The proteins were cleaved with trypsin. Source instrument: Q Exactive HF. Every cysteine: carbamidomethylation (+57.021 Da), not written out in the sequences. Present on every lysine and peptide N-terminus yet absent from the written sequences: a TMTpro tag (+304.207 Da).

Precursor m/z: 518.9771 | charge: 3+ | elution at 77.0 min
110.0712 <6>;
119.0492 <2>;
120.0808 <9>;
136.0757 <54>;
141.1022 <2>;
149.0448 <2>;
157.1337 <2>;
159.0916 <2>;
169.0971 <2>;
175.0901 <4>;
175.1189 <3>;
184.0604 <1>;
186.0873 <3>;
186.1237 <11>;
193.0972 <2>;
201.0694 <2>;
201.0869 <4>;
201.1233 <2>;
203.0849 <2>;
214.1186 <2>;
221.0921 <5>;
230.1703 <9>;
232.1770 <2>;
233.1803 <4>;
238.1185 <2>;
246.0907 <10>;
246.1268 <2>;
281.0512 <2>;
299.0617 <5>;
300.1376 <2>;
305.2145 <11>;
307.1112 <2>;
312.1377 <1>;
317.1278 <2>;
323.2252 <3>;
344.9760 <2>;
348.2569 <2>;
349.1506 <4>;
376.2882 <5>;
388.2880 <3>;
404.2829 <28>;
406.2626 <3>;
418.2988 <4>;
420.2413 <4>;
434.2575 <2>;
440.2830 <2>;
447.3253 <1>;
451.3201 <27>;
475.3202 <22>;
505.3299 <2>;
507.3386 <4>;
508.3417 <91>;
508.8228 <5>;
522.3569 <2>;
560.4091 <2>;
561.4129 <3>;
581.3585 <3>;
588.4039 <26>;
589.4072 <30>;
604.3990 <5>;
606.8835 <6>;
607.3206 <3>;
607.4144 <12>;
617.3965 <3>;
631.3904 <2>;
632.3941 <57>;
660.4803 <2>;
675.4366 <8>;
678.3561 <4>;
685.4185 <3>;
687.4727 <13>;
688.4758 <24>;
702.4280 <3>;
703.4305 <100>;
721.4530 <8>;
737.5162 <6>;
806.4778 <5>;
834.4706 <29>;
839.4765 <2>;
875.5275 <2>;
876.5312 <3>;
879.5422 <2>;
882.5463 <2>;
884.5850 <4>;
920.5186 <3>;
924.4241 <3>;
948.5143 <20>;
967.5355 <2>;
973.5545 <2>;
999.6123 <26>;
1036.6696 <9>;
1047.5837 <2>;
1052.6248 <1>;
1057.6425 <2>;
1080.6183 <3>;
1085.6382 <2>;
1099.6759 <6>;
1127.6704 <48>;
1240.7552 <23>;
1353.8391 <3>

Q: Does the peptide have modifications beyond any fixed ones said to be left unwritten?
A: Yes, namely deamidation on N2.

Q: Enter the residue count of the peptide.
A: A total of 9 residues.

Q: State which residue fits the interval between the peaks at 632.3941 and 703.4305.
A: For a gap of 71.0364, the match is alanine (A), with residue mass 71.0371.

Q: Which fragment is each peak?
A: 451.3201 is y(1) +K | 508.3417 is y(2) +G | 607.4144 is y(3) +V | 721.4530 is y(4) +N | 404.2829 is b(1) +V | 632.3941 is b(3) +N[Deamidated]L | 703.4305 is b(4) +A | 834.4706 is b(5) +M | 948.5143 is b(6) +N | 1047.5837 is b(7) +V | 685.4185 is b(4)-H2O | 376.2882 is a(1) | 604.3990 is a(3) | 675.4366 is a(4) | 806.4778 is a(5) | 920.5186 is a(6) | 175.0901 is int. AM-CO | 186.1237 is int. NV-CO | 203.0849 is int. AM | 214.1186 is int. NV | 246.0907 is int. MN | 317.1278 is int. AMN | 305.2145 is whole tag

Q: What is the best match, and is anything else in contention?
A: VN[Deamidated]LAMNVGK, 98%

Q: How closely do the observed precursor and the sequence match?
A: The calculated m/z equals 518.9772; accordingly, the error equals -0.1 ppm.

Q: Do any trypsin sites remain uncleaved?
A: None.

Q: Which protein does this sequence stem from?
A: Pyruvate kinase PKM (Pkm, P11980), residues 490 to 498 (not unique: other genes encoding it, 2).

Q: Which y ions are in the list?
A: y1, y2, y3 and y4.